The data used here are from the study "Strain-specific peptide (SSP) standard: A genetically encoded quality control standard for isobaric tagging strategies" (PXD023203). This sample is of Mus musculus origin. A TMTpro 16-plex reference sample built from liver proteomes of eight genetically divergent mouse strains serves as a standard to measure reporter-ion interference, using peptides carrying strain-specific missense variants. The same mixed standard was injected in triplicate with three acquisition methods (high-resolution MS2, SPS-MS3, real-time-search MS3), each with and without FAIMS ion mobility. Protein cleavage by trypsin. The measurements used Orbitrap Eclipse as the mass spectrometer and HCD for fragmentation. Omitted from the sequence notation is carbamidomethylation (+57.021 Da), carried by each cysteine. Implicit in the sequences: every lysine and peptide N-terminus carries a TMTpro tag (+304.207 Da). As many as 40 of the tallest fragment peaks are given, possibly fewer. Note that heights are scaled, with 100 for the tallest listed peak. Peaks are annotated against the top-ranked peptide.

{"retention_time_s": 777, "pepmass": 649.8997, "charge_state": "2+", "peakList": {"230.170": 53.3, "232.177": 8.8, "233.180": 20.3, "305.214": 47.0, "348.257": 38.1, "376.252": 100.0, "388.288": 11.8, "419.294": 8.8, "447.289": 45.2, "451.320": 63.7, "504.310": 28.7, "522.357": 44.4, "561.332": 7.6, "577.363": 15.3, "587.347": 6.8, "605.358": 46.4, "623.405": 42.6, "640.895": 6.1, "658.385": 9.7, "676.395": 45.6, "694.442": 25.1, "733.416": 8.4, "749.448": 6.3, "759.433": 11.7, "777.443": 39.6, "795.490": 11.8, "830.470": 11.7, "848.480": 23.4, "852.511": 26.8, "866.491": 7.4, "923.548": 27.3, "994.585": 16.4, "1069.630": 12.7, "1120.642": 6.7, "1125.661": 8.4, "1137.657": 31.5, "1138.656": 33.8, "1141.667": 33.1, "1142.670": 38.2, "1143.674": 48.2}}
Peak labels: 305.214 -> intact tag, 348.257 -> a1, 376.252 -> b1, 419.294 -> a2, 447.289 -> b2, 451.320 -> y1, 504.310 -> b3, 522.357 -> y2, 577.363 -> a4, 587.347 -> b4-H2O, 605.358 -> b4, 623.405 -> y3, 640.895 -> precursor-H2O^2, 658.385 -> b5-H2O, 676.395 -> b5, 694.442 -> y4, 749.448 -> a6, 759.433 -> b6-H2O, 777.443 -> b6, 795.490 -> y5, 830.470 -> b7-H2O, 848.480 -> b7, 852.511 -> y6, 923.548 -> y7
Top candidate: AAGTATAK
Estimated confidence: 0.99
Modifications: only the fixed ones
Molecular formula: C44[13C]14H101N11[15N]4O17
Theoretical neutral mass: 1297.7851 Da
Precursor error: -0.2 ppm
Bonds covered: 7 of 7
Organism: Mus musculus
Measured neutral mass: 1297.785 Da
Order taken from the database: none